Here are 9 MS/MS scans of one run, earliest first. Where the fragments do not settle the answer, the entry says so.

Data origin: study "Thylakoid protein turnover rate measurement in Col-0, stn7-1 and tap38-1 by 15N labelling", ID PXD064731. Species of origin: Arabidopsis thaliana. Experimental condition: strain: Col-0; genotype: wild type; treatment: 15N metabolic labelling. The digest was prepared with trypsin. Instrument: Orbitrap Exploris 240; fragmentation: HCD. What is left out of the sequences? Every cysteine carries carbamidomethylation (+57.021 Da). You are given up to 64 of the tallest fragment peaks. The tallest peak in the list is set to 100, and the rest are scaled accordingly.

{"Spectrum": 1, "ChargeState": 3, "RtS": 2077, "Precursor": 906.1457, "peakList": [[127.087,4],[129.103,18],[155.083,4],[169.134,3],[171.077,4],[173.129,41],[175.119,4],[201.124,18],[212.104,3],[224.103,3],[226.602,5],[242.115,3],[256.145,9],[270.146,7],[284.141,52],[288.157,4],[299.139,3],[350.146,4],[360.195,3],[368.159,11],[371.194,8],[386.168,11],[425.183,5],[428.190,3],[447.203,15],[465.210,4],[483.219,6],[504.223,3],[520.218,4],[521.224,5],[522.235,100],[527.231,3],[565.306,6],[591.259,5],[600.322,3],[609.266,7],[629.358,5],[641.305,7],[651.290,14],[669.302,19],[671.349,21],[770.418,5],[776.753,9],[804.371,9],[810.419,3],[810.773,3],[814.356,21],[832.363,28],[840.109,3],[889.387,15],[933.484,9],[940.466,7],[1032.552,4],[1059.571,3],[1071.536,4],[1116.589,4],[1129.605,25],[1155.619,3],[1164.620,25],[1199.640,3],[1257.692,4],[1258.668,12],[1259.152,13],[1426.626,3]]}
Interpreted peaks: a2 at 173.13; y21++ at 1164.62; y10 at 1129.61; y6 at 671.35; b2 at 201.12; y23++ at 1258.67; y8 at 933.48; b4-H2O at 371.19; b3-H2O at 270.15; y10++ at 565.31; y11++ at 629.36; y7 at 770.42; y1 at 175.12; b3 at 288.16; y9 at 1032.55; y11 at 1257.69; y21-H2O++ at 1155.62; internal-PVY at 360.20; internal-PNS at 299.14
Best candidate: SISTPNSETDKISVKPVYVPTSPNR (prob. 0.90)
Precursor error: +2.7 ppm; Cleavages seen: 10 of 24; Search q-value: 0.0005; Precursor neutral mass: 2715.415 Da; Stretches of unproven order: S1-I2, P5-V14, P20-N24

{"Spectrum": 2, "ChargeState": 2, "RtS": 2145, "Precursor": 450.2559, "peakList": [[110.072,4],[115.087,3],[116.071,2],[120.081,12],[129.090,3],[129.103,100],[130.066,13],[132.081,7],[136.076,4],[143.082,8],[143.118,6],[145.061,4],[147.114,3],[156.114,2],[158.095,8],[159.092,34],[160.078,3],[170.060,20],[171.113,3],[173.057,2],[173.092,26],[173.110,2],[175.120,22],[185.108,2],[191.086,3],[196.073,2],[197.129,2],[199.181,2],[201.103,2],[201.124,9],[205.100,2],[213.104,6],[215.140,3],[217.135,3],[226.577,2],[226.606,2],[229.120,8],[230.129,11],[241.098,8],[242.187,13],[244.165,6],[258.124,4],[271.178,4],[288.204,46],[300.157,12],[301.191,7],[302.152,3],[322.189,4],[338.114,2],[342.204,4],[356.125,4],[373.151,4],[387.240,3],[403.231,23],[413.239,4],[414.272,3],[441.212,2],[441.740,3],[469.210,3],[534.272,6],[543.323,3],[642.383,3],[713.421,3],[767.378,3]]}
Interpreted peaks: imm. W at 159.09; y2 at 173.09; a2 at 230.13; y3 at 301.19; b2 at 258.12; b3 at 373.15; prec-NH3++ at 441.74; y6 at 642.38; y7 at 713.42; y4 at 414.27
Best candidate: WADIIKPG (prob. 0.80); alternatively WADLIKPG (prob. 0.05)
Precursor neutral mass: 898.497 Da

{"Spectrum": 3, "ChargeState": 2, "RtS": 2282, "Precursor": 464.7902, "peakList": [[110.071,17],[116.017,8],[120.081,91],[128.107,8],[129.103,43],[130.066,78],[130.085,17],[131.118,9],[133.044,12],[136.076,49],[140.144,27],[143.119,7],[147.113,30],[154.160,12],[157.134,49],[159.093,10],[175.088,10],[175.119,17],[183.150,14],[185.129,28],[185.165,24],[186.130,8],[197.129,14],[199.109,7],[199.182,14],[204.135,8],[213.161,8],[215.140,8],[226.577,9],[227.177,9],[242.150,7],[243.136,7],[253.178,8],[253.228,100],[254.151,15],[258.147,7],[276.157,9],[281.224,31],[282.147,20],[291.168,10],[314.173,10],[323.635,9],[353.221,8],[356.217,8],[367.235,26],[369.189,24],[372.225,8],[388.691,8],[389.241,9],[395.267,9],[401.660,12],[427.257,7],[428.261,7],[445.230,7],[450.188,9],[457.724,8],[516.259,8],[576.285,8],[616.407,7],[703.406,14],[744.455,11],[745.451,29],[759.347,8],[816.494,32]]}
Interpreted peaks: a2 at 157.13; y1-H2O at 129.10; y1 at 147.11; b2 at 185.13; y1-NH3 at 130.09; y6 at 744.46; b3 at 314.17; y2 at 276.16; y3 at 389.24; y2-H2O at 258.15; b4 at 427.26
Best candidate: IAELLLEK (prob. 0.85)
Precursor error: +1.9 ppm; Cleavages seen: 6 of 7; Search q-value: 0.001; Precursor neutral mass: 927.566 Da; Stretches of unproven order: I1-A2

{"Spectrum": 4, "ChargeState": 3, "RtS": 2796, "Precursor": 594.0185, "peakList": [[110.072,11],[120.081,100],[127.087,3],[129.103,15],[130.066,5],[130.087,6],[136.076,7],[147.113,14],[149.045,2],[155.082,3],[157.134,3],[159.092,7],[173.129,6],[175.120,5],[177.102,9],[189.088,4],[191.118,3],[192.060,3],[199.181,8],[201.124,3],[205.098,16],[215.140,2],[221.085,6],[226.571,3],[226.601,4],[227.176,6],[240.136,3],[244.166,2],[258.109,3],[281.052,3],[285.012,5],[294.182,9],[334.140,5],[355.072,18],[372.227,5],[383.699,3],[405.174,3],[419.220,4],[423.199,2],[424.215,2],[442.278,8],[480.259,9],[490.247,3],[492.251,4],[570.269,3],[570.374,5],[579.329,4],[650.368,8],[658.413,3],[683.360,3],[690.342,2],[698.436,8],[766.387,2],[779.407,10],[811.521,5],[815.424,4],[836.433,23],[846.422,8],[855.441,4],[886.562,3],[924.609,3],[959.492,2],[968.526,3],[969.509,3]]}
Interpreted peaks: imm. F at 120.08; imm. H at 110.07; y4 at 442.28; y6 at 698.44; y1 at 175.12; y5 at 570.37; y7 at 811.52; b8 at 855.44; b8-H2O++ at 419.22; y8 at 924.61; b7-H2O++ at 383.70; b9 at 968.53; b5 at 570.27; b6 at 683.36; b4 at 423.20; b7-H2O at 766.39
Best candidate: HGEVFLTALLQKPVAR isolated at M+1 (prob. 0.99)
Cleavages seen: 9 of 15; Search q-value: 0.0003; Precursor neutral mass: 1779.034 Da (M+1 peak); Stretches of unproven order: H1-V4, T7-A8, P13-A15

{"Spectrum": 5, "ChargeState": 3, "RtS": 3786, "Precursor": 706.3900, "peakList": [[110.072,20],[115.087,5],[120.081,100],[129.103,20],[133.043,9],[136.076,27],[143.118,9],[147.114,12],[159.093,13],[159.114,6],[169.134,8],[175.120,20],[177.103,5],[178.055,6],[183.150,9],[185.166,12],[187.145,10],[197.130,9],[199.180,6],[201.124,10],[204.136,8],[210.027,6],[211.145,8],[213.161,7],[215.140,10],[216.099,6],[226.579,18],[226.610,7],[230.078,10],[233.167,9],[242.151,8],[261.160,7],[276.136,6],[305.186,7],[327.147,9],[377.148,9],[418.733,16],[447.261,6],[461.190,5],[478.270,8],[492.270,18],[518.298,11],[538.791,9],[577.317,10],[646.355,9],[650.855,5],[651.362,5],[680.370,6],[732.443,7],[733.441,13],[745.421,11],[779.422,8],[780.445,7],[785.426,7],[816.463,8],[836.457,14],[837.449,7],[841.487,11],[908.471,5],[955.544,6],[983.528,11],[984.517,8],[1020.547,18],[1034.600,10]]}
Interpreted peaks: imm. F at 120.08; imm. H at 110.07; y1-H2O at 129.10; b9++ at 492.27; y11 at 1020.55; b8++ at 418.73; b8 at 836.46; y1 at 147.11; y8 at 745.42; y6 at 518.30; b9 at 983.53; b11++ at 577.32; y7 at 646.36; internal-FL-CO at 233.17; y2 at 204.14; y9 at 816.46; b7 at 779.42; y3 at 305.19; internal-FL at 261.16; y5 at 447.26; b6 at 680.37; internal-GFA at 276.14; b12++ M+1 at 651.36; b12++ at 650.86
Best candidate: HARLAMVGFLGFAVQAAATGK isolated at M+1 (prob. 0.99)
Cleavages seen: 14 of 20; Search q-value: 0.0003; Precursor neutral mass: 2116.148 Da (M+1 peak); Stretches of unproven order: H1-M6

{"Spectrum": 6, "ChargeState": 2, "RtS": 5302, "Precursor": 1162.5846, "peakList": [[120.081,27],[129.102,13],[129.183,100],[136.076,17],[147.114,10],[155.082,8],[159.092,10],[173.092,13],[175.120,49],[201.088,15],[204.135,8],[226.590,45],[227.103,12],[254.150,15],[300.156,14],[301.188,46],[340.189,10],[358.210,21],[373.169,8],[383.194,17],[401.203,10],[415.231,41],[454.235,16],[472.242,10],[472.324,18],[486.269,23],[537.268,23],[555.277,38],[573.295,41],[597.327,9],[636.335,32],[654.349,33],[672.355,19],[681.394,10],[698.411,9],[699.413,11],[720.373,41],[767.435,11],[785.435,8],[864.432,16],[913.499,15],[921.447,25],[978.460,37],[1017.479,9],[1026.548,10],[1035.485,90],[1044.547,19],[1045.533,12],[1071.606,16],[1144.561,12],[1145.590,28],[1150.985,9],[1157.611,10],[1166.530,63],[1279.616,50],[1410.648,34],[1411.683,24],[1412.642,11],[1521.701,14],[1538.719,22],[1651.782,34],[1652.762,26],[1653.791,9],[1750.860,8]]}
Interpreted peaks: y13 at 1035.49; y14 at 1166.53; y15 at 1279.62; y3 at 301.19; b6 at 573.30; y8 at 720.37; y5 at 415.23; b6-H2O at 555.28; y12 at 978.46; y18 at 1651.78; y16 at 1410.65; b7-H2O at 654.35; imm. F at 120.08; y11 at 921.45; y6 at 486.27; y17 at 1538.72; y4 at 358.21; b10 at 1044.55; b7 at 672.36; b4-H2O at 383.19; b5-H2O at 454.24; y10 at 864.43; b9 at 913.50; b2 at 201.09; y17-NH3 at 1521.70; b3 at 300.16; y1-H2O at 129.10; a2 at 173.09; b8-H2O at 767.44; b4 at 401.20; b5 at 472.24; b10-H2O at 1026.55; b11 at 1157.61; y1 at 147.11; y13-H2O at 1017.48; b8 at 785.44; b18 at 1750.86; internal-GP at 155.08; y2 at 204.14
Best candidate: EAVTATVLQMLMGGGGSFSAGGPGK isolated at M+1 (prob. 0.99)
Cleavages seen: 22 of 24; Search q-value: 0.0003; Precursor neutral mass: 2323.155 Da (M+1 peak); Stretches of unproven order: E1-A2, G16-S17

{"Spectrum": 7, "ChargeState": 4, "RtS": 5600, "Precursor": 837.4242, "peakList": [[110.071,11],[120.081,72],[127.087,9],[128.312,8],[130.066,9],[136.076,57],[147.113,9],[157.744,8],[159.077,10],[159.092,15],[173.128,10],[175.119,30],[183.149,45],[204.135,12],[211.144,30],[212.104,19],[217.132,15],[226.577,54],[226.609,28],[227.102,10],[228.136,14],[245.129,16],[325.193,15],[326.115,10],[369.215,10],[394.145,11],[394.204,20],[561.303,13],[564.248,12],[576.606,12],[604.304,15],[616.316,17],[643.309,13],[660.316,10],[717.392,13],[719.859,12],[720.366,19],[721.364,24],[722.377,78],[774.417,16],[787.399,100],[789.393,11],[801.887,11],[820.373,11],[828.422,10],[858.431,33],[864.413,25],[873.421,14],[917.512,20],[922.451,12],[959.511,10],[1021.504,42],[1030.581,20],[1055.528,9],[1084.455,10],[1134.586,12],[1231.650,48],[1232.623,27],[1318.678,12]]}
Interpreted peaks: y7 at 787.40; imm. F at 120.08; imm. Y at 136.08; y11 at 1231.65; internal-PL-CO at 183.15; y9 at 1021.50; y8 at 858.43; y1 at 175.12; internal-PL at 211.14; b17-H2O++ at 864.41; y7++ at 394.20; b14++ M+1 at 720.37; b2 at 212.10; y11++ at 616.32; b17++ at 873.42; y5 at 561.30; y12 at 1318.68; y10 at 1134.59; b14++ at 719.86; imm. H at 110.07; internal-SA at 159.08; b3-NH3 at 326.12; b6 at 660.32; internal-PLAS at 369.22
Best candidate: NPMGFLLEAIHSAGYSGPLASPLYAPESALDR isolated at M+2 (prob. 0.90)
Cleavages seen: 12 of 31; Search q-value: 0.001; Precursor neutral mass: 3345.668 Da (M+2 peak); Stretches of unproven order: N1-P2, M3-L6, L7-G14, Y15-G17, P18-A20, P26-E27, S28-D31

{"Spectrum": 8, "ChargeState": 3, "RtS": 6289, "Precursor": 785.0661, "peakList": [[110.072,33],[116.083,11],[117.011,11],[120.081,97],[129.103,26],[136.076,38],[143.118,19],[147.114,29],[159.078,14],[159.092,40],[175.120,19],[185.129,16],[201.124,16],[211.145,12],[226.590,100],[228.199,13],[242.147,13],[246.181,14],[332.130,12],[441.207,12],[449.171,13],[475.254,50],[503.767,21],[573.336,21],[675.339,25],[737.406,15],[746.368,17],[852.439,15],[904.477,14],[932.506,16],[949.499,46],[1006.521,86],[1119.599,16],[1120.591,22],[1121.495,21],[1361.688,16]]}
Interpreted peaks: imm. F at 120.08; y9 at 1006.52; y8++ at 475.25; y8 at 949.50; imm. Y at 136.08; y1 at 147.11; y1-H2O at 129.10; b6 at 675.34; b10 at 1121.50; y9++ at 503.77; b7 at 746.37; y10 at 1119.60; internal-LA at 185.13; y7 at 852.44; y6 at 737.41; a2 at 159.08; y2 at 246.18; b4 at 449.17; internal-AME at 332.13
Best candidate: N[Deamidated]AFDLLAMEDLIGPDTLNYVK (prob. 0.95)
Precursor error: +8.7 ppm; Cleavages seen: 11 of 20; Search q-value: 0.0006; Precursor neutral mass: 2352.176 Da; Stretches of unproven order: N1-D4, M8-D10, T16-Y19

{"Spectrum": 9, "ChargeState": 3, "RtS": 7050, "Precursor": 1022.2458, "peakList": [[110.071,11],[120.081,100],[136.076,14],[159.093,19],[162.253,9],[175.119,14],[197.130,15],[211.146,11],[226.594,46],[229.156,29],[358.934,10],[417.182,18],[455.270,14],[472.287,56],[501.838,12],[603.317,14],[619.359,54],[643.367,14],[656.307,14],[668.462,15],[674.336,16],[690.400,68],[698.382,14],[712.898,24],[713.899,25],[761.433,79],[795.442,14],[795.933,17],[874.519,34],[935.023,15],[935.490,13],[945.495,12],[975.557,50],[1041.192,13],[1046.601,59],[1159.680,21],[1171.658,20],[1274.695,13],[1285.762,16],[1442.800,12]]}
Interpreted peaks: imm. F at 120.08; y7 at 761.43; y6 at 690.40; y10 at 1046.60; y4 at 472.29; y5 at 619.36; y9 at 975.56; y8 at 874.52; y11 at 1159.68; b12 at 1171.66; b4 at 417.18; internal-PV at 197.13; b7-H2O at 656.31; y1 at 175.12; b15 at 1442.80
Best candidate: MGIDGLSIGTILLTGFITTLATLAAFPVTR isolated at M+1 (prob. 0.90)
Cleavages seen: 12 of 29; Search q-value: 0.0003; Protein: NAD(P)H-quinone oxidoreductase chain 4, chloroplastic (ndhD, P26288); Organism: Arabidopsis thaliana; Precursor neutral mass: 3063.716 Da (M+1 peak); Stretches of unproven order: M1-D4, G5-L12, L13-G15, F16-T19, P27-T29